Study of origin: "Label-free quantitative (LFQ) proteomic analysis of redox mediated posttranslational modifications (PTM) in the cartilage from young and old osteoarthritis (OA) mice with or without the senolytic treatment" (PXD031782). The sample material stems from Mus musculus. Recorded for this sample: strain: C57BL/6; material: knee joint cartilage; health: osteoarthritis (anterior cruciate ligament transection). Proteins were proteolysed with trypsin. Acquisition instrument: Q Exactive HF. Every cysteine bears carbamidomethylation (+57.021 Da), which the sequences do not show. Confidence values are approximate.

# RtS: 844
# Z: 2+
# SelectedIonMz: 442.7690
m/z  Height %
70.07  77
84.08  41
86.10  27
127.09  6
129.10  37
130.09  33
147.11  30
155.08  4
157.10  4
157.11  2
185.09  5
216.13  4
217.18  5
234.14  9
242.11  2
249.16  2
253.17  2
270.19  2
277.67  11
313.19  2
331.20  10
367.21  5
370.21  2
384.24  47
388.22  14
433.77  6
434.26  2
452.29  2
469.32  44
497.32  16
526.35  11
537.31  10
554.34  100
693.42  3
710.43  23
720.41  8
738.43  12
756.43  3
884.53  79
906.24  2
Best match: RLNIGPSK, 99%
Modifications: none | Chemical formula: C38H69N13O11 | Monoisotopic mass: 883.5240 Da | Error: -0.6 ppm | Explained intensity: 96% | Backbone bonds with an ion: 6 of 7 | Protein match: Collagen alpha-3(VI) chain (Col6a3, E9PWQ3) | Position in protein: 1462-1469 | Taxon: Mus musculus | Observed mass: 883.523 Da | Order not fixed by the main ion series: R1-L2
Marked peaks: b5 = 554.34 | precursor = 884.53 | imm. P = 70.07 | b3 = 384.24 | a4 = 469.32 | imm. K-NH3 = 84.08 | y1-H2O = 129.10 | y1-NH3 = 130.09 | y1 = 147.11 | imm. L/I = 86.10 | y7-H2O = 710.43 | b4 = 497.32 | y4 = 388.22 | b7 = 738.43 | b5^2+ = 277.67 | y3 = 331.20 | b5-NH3 = 537.31 | y2 = 234.14 | b7-H2O = 720.41 | precursor-H2O^2+ = 433.77 | int GP-CO = 127.09 | b3-NH3 = 367.21 | int PS = 185.09 | int PS-CO = 157.10 | y2-H2O = 216.13 | int GP = 155.08 | y3-H2O = 313.19 | precursor-NH3^2+ = 434.26 | int GPS = 242.11 | y4-H2O = 370.21 | b2 = 270.19 | b4^2+ = 249.16 | b2-NH3 = 253.17